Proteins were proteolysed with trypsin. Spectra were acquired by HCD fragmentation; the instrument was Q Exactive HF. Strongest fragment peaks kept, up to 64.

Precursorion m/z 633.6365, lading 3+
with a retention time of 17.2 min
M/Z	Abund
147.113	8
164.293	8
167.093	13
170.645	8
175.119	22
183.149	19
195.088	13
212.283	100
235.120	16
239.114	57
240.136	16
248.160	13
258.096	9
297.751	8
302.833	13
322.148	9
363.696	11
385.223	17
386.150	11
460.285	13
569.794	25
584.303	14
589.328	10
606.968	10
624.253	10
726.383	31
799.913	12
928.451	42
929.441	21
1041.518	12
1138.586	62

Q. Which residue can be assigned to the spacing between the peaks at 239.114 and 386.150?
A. A difference of 147.036 is observed; it matches methionine (M) with oxidation, residue mass 147.035.

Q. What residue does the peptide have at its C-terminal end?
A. R (arginine).

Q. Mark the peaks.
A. 175.119 (y1), 460.285 (y4), 589.328 (y5), 726.383 (y6), 363.696 (y6 2+), 928.451 (y8), 1041.518 (y9), 1138.586 (y10), 569.794 (y10 2+), 239.114 (b2), 386.150 (b3), 624.253 (b5), 322.148 (b3-CH4SO), 235.120 (int HP)

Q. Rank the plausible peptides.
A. THM(+15.99)THHPISDHEATLR, 99%